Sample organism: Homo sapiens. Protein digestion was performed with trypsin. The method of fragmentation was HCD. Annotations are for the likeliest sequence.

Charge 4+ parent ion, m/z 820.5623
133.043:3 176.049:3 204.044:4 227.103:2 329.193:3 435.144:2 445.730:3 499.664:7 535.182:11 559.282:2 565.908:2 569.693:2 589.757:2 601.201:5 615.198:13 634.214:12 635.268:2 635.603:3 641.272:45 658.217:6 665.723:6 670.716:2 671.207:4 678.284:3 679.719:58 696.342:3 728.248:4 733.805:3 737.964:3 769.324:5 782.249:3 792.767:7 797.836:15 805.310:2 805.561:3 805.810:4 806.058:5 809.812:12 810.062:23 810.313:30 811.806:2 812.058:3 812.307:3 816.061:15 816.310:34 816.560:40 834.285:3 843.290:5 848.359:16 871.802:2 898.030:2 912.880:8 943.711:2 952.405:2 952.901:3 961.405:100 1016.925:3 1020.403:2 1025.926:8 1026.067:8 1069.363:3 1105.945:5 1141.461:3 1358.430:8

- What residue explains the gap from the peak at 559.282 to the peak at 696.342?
  It works out to 137.060, which fits histidine (H) (residue mass 137.059).

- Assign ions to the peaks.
  329.19 -> y(3), 559.28 -> y(5), 696.34 -> y(6), 589.76 -> y(10)++, 733.81 -> y(12)++, 769.32 -> y(13)++, 797.84 -> y(14)++, 848.36 -> y(15)++, 565.91 -> y(15)+++, 912.88 -> y(16)++, 961.41 -> y(17)++, 641.27 -> y(17)+++, 1025.93 -> y(18)++, 1105.95 -> y(19)++, 1141.46 -> y(20)++, 898.03 -> y(24)+++, 943.71 -> y(25)+++, 1026.07 -> y(27)+++, 204.04 -> b(1), 782.25 -> b(6), 435.14 -> b(7)++, 499.66 -> b(8)++, 1069.36 -> b(9), 535.18 -> b(9)++, 615.20 -> b(10)++, 1358.43 -> b(11), 679.72 -> b(11)++, 728.25 -> b(12)++, 792.77 -> b(13)++, 843.29 -> b(14)++, 871.80 -> b(15)++, 952.41 -> y(17)-H2O++, 952.90 -> y(17)-NH3++, 1016.93 -> y(18)-H2O++, 670.72 -> b(11)-H2O++, 834.29 -> b(14)-H2O++, 176.05 -> a(1), 816.06 -> prec-H2O++++, 816.31 -> prec-NH3++++, 227.10 -> EP internal, 133.04 -> imm C(cam), 816.56 -> prec-NH3++++ M+1

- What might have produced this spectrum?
  (carb)-C(cam)SC(cam)HGHSEAC(cam)EPETGAC(cam)QGC(cam)QHHTEGPR (prob. 99%)

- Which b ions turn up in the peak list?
  b1, b6, b7, b8, b9, b10, b11, b12, b13, b14 and b15.

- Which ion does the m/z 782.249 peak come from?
  m/z 782.249 is labelled b(6), which refers to the first 6 residues (CSCHGH), charge 1+.

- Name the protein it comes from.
  Basement membrane-specific heparan sulfate proteoglycan core protein (HSPG2, P98160), residues 1159 to 1186.